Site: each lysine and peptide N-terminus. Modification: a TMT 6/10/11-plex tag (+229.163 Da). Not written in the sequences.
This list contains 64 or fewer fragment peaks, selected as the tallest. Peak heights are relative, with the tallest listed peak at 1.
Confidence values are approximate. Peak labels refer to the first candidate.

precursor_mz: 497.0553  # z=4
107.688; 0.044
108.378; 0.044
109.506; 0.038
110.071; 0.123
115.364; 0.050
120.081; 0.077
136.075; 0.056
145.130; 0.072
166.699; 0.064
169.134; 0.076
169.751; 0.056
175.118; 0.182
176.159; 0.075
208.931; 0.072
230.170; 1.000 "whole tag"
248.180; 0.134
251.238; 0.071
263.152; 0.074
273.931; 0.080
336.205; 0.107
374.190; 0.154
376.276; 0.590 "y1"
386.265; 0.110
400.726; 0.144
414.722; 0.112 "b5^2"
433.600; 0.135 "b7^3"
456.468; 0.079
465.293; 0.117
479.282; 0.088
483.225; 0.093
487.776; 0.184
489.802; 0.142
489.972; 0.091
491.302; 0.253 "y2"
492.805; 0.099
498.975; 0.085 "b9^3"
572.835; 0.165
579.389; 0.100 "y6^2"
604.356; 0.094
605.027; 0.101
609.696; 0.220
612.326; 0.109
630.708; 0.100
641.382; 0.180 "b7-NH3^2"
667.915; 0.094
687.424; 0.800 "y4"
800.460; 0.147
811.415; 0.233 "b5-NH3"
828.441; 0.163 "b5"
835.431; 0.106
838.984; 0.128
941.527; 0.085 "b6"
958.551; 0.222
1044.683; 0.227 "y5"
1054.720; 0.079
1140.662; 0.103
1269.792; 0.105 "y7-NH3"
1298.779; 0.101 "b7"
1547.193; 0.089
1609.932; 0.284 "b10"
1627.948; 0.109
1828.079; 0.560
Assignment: RPSEEIKPVDK
P(correct): 99%
Modifications: only the fixed ones | Monoisotopic mass: 1984.1926 Da | Precursor mass error: -0.2 ppm | Explained intensity: 46% | Bond coverage: 5 of 10 | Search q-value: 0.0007 | Source protein: E3 ubiquitin-protein ligase RBBP6 (RBBP6, A0A8C0P358) | Position in protein: 1556-1566 | Organism: Canis lupus | Neutral mass: 1984.192 Da

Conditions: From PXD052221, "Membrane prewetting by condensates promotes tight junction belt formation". Organism: Canis lupus familiaris. Time-resolved APEX2 proximity proteomics of ZO-1 in MDCK-II cells after a calcium switch, to follow how tight junction composition changes during belt assembly. Samples are compared with the calcium-depleted state (time zero) using TMT10plex labelling. Sample conditions: strain: MDCK-II. Digestion was done with trypsin. Mass spectrometer: Orbitrap Fusion Lumos.